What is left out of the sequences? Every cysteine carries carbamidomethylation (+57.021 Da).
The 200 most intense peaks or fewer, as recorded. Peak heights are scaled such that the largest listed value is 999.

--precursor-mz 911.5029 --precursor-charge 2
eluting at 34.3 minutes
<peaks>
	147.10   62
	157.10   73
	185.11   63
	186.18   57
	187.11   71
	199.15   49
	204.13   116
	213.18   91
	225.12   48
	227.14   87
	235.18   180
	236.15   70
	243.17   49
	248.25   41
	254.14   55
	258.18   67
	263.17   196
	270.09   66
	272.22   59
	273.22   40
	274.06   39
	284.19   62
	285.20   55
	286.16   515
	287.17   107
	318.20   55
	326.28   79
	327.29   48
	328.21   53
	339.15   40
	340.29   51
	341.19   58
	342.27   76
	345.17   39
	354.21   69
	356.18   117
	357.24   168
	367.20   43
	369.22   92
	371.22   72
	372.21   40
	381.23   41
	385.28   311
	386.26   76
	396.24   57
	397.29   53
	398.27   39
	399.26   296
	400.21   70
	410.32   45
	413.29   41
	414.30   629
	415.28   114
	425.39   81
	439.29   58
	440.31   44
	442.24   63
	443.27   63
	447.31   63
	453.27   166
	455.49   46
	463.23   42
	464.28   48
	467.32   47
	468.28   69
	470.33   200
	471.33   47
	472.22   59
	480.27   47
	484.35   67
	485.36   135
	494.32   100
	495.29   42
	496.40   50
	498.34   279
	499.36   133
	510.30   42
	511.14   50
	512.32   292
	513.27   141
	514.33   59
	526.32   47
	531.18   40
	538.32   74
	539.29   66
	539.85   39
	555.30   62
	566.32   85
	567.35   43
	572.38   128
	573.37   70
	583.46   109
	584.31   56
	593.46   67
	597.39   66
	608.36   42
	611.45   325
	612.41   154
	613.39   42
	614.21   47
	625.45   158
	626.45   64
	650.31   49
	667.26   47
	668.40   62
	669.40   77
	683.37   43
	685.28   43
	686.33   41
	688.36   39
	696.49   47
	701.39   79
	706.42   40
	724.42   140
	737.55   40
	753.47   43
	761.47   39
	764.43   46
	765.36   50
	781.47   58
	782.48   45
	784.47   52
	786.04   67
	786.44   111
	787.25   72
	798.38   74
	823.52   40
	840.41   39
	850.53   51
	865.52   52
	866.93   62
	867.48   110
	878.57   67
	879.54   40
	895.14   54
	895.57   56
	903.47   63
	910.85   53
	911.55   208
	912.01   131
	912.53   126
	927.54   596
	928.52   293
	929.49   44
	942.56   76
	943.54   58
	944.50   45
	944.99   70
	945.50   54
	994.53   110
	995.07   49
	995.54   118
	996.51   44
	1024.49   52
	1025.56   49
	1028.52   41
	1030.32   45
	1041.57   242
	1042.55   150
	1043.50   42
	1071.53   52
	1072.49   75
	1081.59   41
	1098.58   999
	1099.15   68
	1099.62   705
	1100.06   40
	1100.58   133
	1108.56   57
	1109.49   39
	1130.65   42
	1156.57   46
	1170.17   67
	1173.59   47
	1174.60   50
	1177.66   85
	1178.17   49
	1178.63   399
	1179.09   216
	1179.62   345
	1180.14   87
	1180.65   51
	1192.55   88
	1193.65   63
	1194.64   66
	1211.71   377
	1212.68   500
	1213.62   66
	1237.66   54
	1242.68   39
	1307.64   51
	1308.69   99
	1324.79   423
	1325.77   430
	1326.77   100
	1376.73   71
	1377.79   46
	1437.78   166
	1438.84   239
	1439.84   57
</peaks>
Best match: VGEVILLGNPEESAPLGK - 99%
Modified residues: none; Molecular formula: C81H136N20O27; Bonds covered: 14 of 17; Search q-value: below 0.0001; Protein: Zinc-ribbon domain-containing protein (Nmar_0209, A9A2X7); Stretches of unproven order: V1-G2, P10-E11, P15-L16
Assignments: 147.10: y1; 204.13: y2; 414.30: y4; 485.36: y5; 572.38: y6; 701.39: y7; 927.54: y9; 1041.57: y10; 1098.58: y11; 1211.71: y12; 1324.79: y13; 1437.78: y14; 157.10: b2; 286.16: b3; 385.28: b4; 498.34: b5; 611.45: b6; 724.42: b7; 781.47: b8; 895.57: b9; 187.11: y2-NH3; 467.32: y5-H2O; 468.28: y5-NH3; 512.32: y10-H2O++; 1081.59: y11-NH3; 1194.64: y12-NH3; 367.20: b4-H2O; 593.46: b6-H2O; 878.57: b9-NH3; 258.18: a3; 357.24: a4; 470.33: a5; 583.46: a6; 696.49: a7; 386.26: b4 iso1; 415.28: y4 iso1; 612.41: b6 iso1; 879.54: b9-NH3 iso1; 928.52: y9 iso1; 1042.55: y10 iso1; 1325.77: y13 iso1

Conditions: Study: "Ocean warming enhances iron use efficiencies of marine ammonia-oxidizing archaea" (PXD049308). Sample source (organism): Nitrosopumilus maritimus SCM1. Mid-exponential cells; proteins extracted by modified bead-beating method, trypsin digested; LC-MS/MS on Dionex nanoLC coupled to Thermo Orbitrap Fusion. Experimental condition: strain: SCM1; material: whole cells; medium: trace metal clean medium with 1 mM ammonia. Digestion enzyme: trypsin. Acquisition was done on Orbitrap Fusion. MS2 resolution: low (0.5 m/z tolerance).